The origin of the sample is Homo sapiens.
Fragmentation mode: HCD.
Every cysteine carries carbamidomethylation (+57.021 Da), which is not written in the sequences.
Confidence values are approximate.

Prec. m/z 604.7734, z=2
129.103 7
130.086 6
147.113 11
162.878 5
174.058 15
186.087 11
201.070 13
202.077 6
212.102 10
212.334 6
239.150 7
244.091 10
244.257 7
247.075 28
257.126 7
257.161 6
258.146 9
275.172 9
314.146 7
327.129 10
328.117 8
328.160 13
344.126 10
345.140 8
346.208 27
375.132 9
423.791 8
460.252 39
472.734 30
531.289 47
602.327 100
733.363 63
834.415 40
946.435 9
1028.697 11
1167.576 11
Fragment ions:
- y1, 147.113
- y2, 275.172
- y3, 346.208
- y4, 460.252
- y5, 531.289
- y6, 602.327
- y7, 733.363
- y8, 834.415
- b2, 247.075
- b3, 375.132
- y1-H2O, 129.103
- y1-NH3, 130.086
- y2-H2O, 257.161
- y2-NH3, 258.146
- y9-H2O^2, 472.734
- internal AN, 186.087
- internal DQ, 244.091
- internal AAN, 257.126
- internal NAQ, 314.146
- internal DQT-H2O, 327.129
- internal AANA, 328.160
- internal DQT, 345.140
Peptide matches: {"MDQTMAANAQK": "99%"}
PTMs: none | Explained intensity: 80% | Bond coverage: 9 of 10 | Species: Homo sapiens | Neutral mass: 1207.532 Da